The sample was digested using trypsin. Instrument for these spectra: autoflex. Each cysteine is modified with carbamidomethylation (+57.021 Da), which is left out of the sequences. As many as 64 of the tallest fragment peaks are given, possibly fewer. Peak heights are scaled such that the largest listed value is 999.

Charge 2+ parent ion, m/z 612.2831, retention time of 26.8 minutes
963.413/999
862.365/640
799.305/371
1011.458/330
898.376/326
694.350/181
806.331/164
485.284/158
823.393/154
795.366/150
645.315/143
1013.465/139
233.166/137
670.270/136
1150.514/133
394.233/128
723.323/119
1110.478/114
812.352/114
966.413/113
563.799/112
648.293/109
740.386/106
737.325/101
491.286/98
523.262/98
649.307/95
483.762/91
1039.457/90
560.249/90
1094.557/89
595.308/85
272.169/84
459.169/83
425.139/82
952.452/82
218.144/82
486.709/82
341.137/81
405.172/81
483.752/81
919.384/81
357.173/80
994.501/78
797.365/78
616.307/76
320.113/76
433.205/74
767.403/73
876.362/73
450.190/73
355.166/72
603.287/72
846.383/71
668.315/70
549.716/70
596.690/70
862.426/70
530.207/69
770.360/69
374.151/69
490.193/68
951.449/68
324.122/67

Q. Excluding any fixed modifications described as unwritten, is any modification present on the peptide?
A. No modifications to list.

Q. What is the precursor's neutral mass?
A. Neutral mass = 2 × (m/z − 1.00728) = 1222.552 Da.

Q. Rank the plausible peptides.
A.
1) LFTGCCVNPR [confident, 99%]

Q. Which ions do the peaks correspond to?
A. 233.166: a2, 272.169: y2, 374.151: internal-CVN, 485.284: y4, 603.287: p-18^2, 645.315: y5, 862.365: y7, 963.413: y8, 1110.478: y9